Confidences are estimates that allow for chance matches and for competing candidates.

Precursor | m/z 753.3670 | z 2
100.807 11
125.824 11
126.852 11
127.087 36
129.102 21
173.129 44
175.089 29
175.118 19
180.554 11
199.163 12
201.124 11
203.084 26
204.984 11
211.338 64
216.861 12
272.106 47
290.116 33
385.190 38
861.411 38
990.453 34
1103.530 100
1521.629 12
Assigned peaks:
175.118 y1
861.411 y7
990.453 y8
1103.530 y9
203.084 b2
290.116 b3
272.106 b3-H2O
385.190 b4-H2O
175.089 a2
173.129 int. SI-CO
201.124 int. SI
Best hit: AMSILEDEQLSNR
Confidence in the match: confident, 99%
Chemical formula: C61H104N18O24S | Calculated mass: 1504.7192 Da | Backbone bonds with an ion: 6 of 12 | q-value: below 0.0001 | From protein: N-acetyl-alpha-D-glucosaminyl L-malate synthase (bshA, P42982) | Species: Bacillus subtilis

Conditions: Species of origin: Bacillus subtilis subsp. subtilis str. 168. Recorded for this sample: strain: 168. The sample was digested using trypsin. MS/MS acquired on Q Exactive.